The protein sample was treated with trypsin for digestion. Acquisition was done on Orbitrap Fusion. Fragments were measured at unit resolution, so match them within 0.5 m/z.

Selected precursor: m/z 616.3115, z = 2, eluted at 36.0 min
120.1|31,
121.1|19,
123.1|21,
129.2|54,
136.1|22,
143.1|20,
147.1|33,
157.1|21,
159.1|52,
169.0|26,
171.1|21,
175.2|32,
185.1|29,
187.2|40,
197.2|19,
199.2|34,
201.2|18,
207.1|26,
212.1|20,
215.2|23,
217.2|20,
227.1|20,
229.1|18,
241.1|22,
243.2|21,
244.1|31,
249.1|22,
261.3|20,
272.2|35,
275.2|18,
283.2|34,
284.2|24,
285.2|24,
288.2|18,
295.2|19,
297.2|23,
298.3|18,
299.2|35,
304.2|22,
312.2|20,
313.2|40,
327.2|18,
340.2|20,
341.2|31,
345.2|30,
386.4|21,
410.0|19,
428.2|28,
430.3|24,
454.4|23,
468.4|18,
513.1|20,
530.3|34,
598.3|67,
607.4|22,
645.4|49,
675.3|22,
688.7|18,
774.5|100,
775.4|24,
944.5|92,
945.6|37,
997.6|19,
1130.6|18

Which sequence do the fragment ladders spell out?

The precursor at m/z 616.3115 with charge 2+ has a neutral mass of 1230.608 Da.

Start at 19.018 (water plus a proton) and follow the y series from the C-terminus:
y1 175.2: +156.2 = R
y2 304.2: +129.0 = E
y4 530.3: +226.1 = a gap that fits E + P, or L/I + L/I (order open)
y5 645.4: +115.1 = D
y6 774.5: +129.1 = E
y8 944.5: +170.0 = a gap that fits A + V, or G + L/I (order open)
y? 1130.6: +186.1 = a gap that fits W, or A + D, or E + G, or S + V (order open)
Subtract the last y ion from the whole peptide (MH+): 101.0 = T

b series (read from the N-terminus; start 1.007, a proton):
b2 159.1: +158.1 = a gap that fits A + S, or G + T (order open)
b3 288.2: +129.1 = E
b4 345.2: +57.0 = G

Across the two ladders, b 159.1 to the complement of y 1130.6: 57.1 = G
Across the two ladders, b 345.2 to the complement of y 774.5: 112.9 = L/I

So far the sequence reads TGEGLED[226.1]ER, with masses in place of the unread parts. L stands for leucine or isoleucine, which have the same mass.

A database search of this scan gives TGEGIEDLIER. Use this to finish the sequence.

LI accounts for the 226.1 gap (calc. 226.168).
Peptide mass: 1230.609 Da (calculated).

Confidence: 0.99
Labelled peaks:
157.1: y1-H2O
159.1: b2
175.2: y1
288.2: b3
304.2: y2
327.2: b4-H2O
345.2: b4
430.3: a5
530.3: y4
607.4: parent-H2O^2+
645.4: y5
774.5: y6
775.4: y6 isotope
944.5: y8
945.6: y8 isotope
1130.6: y10